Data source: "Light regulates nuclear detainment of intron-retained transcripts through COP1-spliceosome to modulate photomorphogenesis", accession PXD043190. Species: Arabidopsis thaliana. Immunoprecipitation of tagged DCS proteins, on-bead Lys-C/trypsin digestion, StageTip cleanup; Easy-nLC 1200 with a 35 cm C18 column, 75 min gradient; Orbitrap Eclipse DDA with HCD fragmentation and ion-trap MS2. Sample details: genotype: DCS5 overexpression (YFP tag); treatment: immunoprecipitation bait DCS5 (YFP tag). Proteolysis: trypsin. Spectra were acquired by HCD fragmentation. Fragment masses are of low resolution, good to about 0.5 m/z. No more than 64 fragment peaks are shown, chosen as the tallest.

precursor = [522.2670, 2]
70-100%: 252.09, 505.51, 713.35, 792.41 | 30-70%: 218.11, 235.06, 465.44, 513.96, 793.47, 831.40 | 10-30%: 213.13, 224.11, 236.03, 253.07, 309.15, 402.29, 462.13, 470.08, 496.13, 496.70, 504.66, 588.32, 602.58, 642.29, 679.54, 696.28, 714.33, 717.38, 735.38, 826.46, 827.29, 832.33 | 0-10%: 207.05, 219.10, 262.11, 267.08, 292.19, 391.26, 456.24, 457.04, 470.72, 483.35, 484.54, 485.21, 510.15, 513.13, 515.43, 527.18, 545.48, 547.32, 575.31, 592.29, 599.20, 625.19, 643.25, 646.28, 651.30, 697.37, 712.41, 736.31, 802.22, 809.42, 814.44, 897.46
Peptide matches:
1. NHGFADAIAK, probability 0.99
Mods: none
Molecular formula: C46H70N14O14
Precursor error: -0.1 ppm
Backbone bonds with an ion: 9 of 9
Termini: one end was not made by the enzyme
Stretches of unproven order: none
Annotated peaks: y2 (218.11); y4 (402.29); y6 (588.32); y7 (735.38); y8 (792.41); y9++ (465.44); b2 (252.09); b3 (309.15); b4 (456.24); b5 (527.18); b6 (642.29); b7 (713.35); b8 (826.46); b9 (897.46); y7-H2O (717.38); b2-NH3 (235.06); b3-NH3 (292.19); b5-NH3 (510.15); b6-NH3 (625.19); b7-NH3 (696.28); b8-NH3 (809.42); a2 (224.11); b7-NH3 isotope (697.37); b7 isotope (714.33)